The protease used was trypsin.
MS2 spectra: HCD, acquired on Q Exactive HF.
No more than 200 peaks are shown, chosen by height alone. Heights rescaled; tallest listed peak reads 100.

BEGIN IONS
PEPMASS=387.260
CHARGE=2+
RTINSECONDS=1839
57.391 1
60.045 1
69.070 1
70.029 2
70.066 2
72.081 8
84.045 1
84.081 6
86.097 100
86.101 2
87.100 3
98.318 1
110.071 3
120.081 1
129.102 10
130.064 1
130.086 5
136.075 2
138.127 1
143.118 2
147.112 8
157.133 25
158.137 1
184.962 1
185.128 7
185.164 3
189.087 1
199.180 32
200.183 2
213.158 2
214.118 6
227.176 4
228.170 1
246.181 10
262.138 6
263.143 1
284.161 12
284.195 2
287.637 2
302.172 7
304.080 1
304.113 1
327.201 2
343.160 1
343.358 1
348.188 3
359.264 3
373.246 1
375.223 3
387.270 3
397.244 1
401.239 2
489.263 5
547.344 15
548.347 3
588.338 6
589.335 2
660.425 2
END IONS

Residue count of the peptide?
7 residues.

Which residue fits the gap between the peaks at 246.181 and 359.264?
The residue matching the gap of 113.083 is leucine or isoleucine (L/I), residue mass 113.084.

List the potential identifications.
LISTIVK
Match confidence: high
Not ruled out: none close

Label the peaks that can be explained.
60.045 immonium S
72.081 immonium V
84.081 immonium K-NH3
86.097 immonium L/I
87.100 immonium L/I iso1
129.102 y1-H2O
130.086 y1-NH3
147.112 y1
185.164 int(IV-CO)
189.087 int(ST)
199.180 a2
200.183 a2 iso1
213.158 int(IV)
227.176 b2
228.170 y2-H2O
246.181 y2
284.161 int(IST-H2O)
302.172 int(IST)
359.264 y3
397.244 b4-H2O
401.239 int(STIV)
547.344 y5
548.347 y5 iso1
660.425 y6

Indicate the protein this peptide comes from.
Glutamyl-tRNA amidotransferase (SAMN05192540_0335, A0A1H4JGQ9, Maribacter dokdonensis), residues 137 to 143.